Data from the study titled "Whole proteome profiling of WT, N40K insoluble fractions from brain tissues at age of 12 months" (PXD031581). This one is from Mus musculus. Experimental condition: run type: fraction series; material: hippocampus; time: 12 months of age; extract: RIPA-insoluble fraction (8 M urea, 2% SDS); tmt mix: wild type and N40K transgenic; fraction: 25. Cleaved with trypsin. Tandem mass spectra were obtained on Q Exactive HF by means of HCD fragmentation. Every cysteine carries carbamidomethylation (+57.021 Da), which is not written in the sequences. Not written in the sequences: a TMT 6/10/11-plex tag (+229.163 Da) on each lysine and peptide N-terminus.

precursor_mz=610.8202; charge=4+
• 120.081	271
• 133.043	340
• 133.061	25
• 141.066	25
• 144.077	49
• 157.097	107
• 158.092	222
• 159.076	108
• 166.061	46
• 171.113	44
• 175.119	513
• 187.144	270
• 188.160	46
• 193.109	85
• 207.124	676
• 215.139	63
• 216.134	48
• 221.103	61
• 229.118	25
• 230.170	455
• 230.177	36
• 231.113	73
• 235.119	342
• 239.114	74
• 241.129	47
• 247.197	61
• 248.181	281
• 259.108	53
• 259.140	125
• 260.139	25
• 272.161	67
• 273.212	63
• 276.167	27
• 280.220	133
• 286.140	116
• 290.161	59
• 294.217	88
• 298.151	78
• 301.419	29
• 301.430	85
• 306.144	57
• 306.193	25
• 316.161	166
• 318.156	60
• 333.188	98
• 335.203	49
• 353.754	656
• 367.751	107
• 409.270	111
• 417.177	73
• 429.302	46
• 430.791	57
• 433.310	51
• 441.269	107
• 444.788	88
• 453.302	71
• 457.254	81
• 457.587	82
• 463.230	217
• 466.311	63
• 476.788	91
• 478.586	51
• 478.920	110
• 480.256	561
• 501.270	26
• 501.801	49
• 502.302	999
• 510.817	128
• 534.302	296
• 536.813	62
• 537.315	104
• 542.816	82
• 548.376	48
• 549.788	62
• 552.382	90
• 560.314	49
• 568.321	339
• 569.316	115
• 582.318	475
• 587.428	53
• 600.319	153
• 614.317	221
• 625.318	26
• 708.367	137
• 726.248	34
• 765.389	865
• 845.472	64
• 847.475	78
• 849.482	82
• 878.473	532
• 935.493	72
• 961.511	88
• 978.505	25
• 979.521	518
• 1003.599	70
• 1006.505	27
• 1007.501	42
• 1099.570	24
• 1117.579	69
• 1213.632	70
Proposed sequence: KFM[+15.9949]ADCPHTIGVEFGTR (99%)
Modifications: oxidation on M3
Molecular formula: C102[13C]8H172N26[15N]2O30S2
Precursor mass error: +3.0 ppm
Bonds covered: 14 of 16
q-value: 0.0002
From protein: Ras-related protein Rab-14 (Rab14, Q91V41)
Taxon: Mus musculus
Precursor neutral mass: 2439.252 Da
Assignments: 765.389 is y7; 480.256 is y4; 878.473 is y8; 979.521 is y9; 175.119 is y1; 230.170 is intact tag; 133.043 is immonium C(cam); 534.302 is b5^2+; 120.081 is immonium F; 158.092 is y1-NH3; 614.317 is b6^2+; 463.230 is y4-NH3; 316.161 is y3-NH3; 708.367 is y6; 259.140 is y2-NH3; 286.140 is int. GVE; 367.751 is b2^2+; 441.269 is b3^2+; 333.188 is y3; 476.788 is b4^2+; 961.511 is y9-H2O; 294.217 is b1^2+; 1003.599 is b5-CH4SO; 1213.632 is y11; 272.161 is int. TIG; 549.788 is y10-H2O^2+; 306.144 is int. FGT; 587.428 is b1; 276.167 is y2